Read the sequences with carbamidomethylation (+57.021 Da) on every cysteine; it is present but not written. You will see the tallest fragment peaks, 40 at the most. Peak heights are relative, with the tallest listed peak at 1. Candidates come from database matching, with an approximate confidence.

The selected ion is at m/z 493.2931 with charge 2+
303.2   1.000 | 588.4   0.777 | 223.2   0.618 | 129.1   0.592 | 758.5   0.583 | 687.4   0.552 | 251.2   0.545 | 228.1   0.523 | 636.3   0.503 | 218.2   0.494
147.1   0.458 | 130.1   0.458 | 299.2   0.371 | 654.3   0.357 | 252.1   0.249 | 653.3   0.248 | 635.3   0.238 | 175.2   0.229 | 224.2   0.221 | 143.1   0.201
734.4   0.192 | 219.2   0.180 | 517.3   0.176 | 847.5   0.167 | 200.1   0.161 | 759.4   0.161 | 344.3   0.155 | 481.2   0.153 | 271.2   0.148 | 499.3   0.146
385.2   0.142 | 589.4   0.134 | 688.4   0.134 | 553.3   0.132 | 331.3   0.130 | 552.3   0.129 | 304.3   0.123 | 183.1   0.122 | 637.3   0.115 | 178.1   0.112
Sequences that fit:
- AGVAVAVDKR (99%)
Modified residues: none | Theoretical neutral mass: 984.5716 Da | Measured neutral mass: 984.572 Da | Order taken from the database: A1-G2, V7-D8
Fragment assignments:
b2 129.1
y1 175.2
a3 200.1
b3 228.1
a4 271.2
b4 299.2
y2 303.2
y6++ 344.3
y4-H2O 499.3
y4 517.3
y5 588.4
y5 iso1 589.4
y6 687.4
y6 iso1 688.4
y7 758.5
y7 iso1 759.4

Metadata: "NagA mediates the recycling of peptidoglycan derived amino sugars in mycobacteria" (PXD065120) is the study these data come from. Material from Mycolicibacterium smegmatis was analysed. Sample conditions: material: whole cells; medium: Middlebrook 7H9; time: mid-exponential phase (OD600 0.8); genotype: nagA deletion mutant. Enzyme used for proteolysis: trypsin. The data come from Orbitrap Fusion. Fragment tolerance: 0.5 m/z.